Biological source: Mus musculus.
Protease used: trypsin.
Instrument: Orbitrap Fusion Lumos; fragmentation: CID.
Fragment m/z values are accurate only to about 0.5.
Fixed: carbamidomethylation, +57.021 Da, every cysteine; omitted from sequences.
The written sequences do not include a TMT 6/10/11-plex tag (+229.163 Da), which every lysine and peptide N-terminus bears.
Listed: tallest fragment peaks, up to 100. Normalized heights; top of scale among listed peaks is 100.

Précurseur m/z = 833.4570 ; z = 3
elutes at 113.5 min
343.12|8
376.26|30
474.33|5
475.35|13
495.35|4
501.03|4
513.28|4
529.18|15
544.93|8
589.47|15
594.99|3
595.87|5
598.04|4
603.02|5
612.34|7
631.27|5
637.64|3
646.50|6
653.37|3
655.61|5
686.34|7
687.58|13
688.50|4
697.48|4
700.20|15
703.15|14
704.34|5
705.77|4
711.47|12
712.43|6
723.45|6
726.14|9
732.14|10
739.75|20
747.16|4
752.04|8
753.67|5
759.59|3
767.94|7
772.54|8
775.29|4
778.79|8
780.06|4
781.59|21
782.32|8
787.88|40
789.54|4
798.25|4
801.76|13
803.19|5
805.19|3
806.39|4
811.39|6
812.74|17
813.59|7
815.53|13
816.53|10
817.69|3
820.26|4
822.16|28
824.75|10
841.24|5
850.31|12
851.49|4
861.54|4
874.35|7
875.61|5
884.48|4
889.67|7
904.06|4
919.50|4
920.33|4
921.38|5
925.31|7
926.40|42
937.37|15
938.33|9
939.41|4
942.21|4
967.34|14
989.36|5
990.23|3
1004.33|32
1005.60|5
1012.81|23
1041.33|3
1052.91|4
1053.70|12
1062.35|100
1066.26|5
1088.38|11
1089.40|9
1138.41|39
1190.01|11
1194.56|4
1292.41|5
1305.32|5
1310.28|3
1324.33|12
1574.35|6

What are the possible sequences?
* GIIVVYDVTDQESFNNVK (99%)

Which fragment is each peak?
376.26 -> y1, 475.35 -> y2, 513.28 -> b3, 544.93 -> b8 2+, 589.47 -> y3, 612.34 -> b4, 686.34 -> y4-NH3, 711.47 -> b5, 712.43 -> b5 isotope, 772.54 -> b12-H2O 2+, 781.59 -> b12 2+, 812.74 -> y12 2+, 824.75 -> b13 2+, 850.31 -> y5, 851.49 -> y5 isotope, 919.50 -> y6-H2O, 937.37 -> y6, 938.33 -> y6 isotope, 1012.81 -> b16 2+, 1062.35 -> b17 2+, 1194.56 -> y8

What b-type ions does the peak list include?
b3, b4, b5, b8, b12, b13, b16 and b17.

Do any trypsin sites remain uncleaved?
Zero missed sites.

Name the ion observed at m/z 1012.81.
m/z 1012.81 is identified as b16 2+, representing the first 16 residues (GIIVVYDVTDQESFNN), charge 2+.

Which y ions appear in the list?
y1, y2, y3, y5, y6, y8 and y12.